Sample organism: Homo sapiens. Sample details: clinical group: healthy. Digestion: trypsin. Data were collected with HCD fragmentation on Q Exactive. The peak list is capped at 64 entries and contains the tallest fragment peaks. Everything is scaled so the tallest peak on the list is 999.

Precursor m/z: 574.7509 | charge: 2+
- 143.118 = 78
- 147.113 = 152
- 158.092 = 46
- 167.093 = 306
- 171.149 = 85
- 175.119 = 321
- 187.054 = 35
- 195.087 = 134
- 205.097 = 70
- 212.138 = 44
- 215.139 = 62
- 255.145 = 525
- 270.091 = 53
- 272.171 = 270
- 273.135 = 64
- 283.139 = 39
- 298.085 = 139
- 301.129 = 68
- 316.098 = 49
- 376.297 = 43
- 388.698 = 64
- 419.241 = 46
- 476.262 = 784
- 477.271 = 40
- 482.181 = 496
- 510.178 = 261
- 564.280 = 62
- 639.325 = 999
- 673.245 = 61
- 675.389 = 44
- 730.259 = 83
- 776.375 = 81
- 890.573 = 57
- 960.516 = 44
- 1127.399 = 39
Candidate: C(+39.99)ATGHYGFPR
Estimated probability: 70%
Could also be: none of these, 30%
Neutral mass: 1147.487 Da
Labelled peaks:
m/z 639.325: y5+
m/z 476.262: y4+
m/z 255.145: y2-NH3+
m/z 482.181: a5+
m/z 175.119: y1+
m/z 167.093: internal GH-CO
m/z 272.171: y2+
m/z 510.178: b5+
m/z 298.085: b3-H2O+
m/z 195.087: internal GH
m/z 730.259: b7+
m/z 776.375: y6+
m/z 205.097: internal GF
m/z 301.129: internal HY
m/z 388.698: y6++
m/z 273.135: internal HY-CO
m/z 673.245: b6+
m/z 316.098: b3+
m/z 158.092: y1-NH3+
m/z 419.241: y3+
m/z 187.054: a2+